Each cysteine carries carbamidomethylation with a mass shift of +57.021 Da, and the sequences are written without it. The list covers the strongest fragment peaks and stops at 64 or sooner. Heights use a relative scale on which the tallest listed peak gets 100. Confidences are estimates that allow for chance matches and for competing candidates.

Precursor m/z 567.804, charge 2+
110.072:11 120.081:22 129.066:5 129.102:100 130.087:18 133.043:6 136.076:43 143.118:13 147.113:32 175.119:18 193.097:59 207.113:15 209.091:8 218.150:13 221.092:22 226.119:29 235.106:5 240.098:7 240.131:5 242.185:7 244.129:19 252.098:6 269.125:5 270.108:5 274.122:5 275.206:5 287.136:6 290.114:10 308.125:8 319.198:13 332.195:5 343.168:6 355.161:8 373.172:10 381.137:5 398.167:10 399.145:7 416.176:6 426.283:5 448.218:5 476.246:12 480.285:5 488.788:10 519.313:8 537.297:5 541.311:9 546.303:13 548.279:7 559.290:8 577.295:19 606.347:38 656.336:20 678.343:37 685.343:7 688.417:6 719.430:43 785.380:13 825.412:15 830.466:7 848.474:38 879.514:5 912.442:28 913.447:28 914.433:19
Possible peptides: {"(+43.01)-DKEISSLTAK": "90%"}
Modified residues: carbamylation on the N-terminus; Elemental formula: C47H83N13O19; Calculated mass: 1133.5928 Da; Explained intensity: 36%; Cleavages seen: 8 of 9; Source protein: Myosin heavy chain, muscle (GEV33_005107, A0A8J6HQ90)
Identified fragments: y1-H2O 129.102 | y7 719.430 | y8 848.474 | y6 606.347 | y1 147.113 | y1-NH3 130.087 | y3 319.198 | y2 218.150 | y9^2 488.788 | b3-H2O 398.167 | prec-NH3^2 559.290 | y5 519.313 | y8-H2O 830.466 | b3 416.176 | b2 287.136 | b2-NH3 270.108 | b2-H2O 269.125

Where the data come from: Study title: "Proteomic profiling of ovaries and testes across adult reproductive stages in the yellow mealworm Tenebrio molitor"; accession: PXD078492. The origin of the sample is Tenebrio molitor. The proteins underwent trypsin digestion. Instrument: Q Exactive HF, HCD.